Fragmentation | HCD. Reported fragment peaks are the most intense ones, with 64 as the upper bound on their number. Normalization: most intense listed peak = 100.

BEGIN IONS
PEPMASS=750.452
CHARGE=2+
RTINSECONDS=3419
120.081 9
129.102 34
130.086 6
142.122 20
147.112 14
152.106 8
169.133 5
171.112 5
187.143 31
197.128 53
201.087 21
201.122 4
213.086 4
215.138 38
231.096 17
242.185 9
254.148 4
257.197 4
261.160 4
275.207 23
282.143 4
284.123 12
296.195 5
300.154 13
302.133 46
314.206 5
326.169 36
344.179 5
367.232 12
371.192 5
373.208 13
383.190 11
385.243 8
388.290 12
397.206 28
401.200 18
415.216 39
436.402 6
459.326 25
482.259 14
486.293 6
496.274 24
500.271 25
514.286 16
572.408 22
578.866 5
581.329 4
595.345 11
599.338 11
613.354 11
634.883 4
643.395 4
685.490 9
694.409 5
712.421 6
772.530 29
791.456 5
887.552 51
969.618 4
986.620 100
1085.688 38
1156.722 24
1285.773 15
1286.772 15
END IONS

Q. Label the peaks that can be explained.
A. y1-H2O (129.10), y1-NH3 (130.09), y1 (147.11), int(AV) (171.11), a2 (187.14), b2-H2O (197.13), int(EA) (201.09), int(SI) (201.12), int(TE-H2O) (213.09), b2 (215.14), int(TE) (231.10), int(IK) (242.19), y2-H2O (257.20), y2 (275.21), int(EAV-H2O) (282.14), int(TEA-H2O) (284.12), int(SIL-H2O) (296.20), int(EAV) (300.15), int(TEA) (302.13), int(SIL) (314.21), b3-H2O (326.17), b3 (344.18), int(SILA) (385.24), y3 (388.29), b4-H2O (397.21), int(TEAV) (401.20), b4 (415.22), y4 (459.33), a5 (486.29), b5-H2O (496.27), b5 (514.29), y5 (572.41), y11++ (578.87), b6-H2O (595.35), b6 (613.35), y12++ (643.40), y6 (685.49), y7 (772.53), y8 (887.55), y9 (986.62), y10 (1085.69), y11 (1156.72), y12 (1285.77), y12 13C (1286.77)

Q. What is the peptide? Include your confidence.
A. LTEAVVDSILAIKK (0.99)

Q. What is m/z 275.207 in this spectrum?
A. Assignment for m/z 275.207: y2, i.e. the last 2 residues (KK), charge 1+.

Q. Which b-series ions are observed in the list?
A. b2, b3, b4, b5 and b6.

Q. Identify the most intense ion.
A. The identity of the m/z 986.620 peak is y9: the last 9 residues (VDSILAIKK), charge 1+.